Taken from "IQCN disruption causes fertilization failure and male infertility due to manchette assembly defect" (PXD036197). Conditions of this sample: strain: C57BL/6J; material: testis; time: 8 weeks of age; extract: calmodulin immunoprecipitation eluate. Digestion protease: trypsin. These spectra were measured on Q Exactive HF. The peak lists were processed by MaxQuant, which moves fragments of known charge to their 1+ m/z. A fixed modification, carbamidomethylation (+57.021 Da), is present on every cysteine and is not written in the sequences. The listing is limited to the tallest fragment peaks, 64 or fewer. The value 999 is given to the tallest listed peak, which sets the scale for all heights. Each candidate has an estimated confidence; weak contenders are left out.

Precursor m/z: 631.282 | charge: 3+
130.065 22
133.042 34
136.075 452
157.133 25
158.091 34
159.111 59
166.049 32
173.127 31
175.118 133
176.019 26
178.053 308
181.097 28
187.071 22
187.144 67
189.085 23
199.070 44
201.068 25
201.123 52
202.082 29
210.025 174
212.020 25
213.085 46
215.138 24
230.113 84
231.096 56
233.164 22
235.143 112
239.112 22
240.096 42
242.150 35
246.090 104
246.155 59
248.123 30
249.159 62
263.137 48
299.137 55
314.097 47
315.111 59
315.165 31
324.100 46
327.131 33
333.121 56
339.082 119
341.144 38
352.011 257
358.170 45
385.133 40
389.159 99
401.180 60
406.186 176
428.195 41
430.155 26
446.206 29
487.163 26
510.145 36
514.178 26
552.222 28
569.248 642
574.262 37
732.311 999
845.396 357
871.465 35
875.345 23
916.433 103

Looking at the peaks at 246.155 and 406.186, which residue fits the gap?
The gap is 160.031, which matches cysteine (C) with carbamidomethylation, residue mass 160.031.

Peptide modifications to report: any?
No, none.

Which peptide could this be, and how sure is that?
MNSLQADDTAIYYCAR (0.99)

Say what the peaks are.
y1 = 175.12, y2 = 246.16, y3 = 406.19, y4 = 569.25, y5 = 732.31, y6 = 845.40, y7 = 916.43, b2 = 246.09, b3 = 333.12, b4 = 446.21, b5 = 574.26, b8 = 875.35, y1-NH3 = 158.09, y3-NH3 = 389.16, y4-NH3 = 552.22, b3-H2O = 315.11, b4-H2O = 428.20, int SL-CO = 173.13, int AD = 187.07, int SL = 201.12, int NS = 202.08, int LQ = 242.15, int YY-CO = 299.14, int NSL = 315.17, int YC = 324.10, int YY = 327.13, int QADD = 430.16, int YYC = 487.16, C(cam) immonium = 133.04, Y immonium = 136.08

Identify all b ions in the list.
b2, b3, b4, b5 and b8.